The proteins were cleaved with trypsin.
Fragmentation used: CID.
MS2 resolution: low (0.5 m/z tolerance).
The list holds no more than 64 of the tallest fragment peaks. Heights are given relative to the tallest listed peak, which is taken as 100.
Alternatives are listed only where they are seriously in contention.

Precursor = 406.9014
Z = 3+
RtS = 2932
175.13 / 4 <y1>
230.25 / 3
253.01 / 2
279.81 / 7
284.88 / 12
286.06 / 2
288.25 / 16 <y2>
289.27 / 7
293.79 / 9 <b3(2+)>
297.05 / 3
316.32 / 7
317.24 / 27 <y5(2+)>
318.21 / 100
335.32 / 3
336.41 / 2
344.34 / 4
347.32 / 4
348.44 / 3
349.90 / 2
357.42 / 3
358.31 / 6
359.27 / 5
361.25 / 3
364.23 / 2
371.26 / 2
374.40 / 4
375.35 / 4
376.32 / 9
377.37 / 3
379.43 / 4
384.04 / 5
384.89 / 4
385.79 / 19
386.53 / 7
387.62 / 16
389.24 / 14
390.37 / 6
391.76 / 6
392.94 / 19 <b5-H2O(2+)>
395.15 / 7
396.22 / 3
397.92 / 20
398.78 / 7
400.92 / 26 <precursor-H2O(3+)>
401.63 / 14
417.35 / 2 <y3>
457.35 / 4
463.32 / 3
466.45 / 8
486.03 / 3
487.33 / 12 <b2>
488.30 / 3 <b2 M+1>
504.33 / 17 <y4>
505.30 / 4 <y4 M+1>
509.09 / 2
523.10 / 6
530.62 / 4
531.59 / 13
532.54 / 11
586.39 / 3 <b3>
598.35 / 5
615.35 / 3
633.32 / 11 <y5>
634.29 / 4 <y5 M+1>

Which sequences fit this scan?
1. EK(tmt)VESELR, 0.95

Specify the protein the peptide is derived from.
14-3-3 protein theta (YWHAQ, P27348), residues 84 to 91.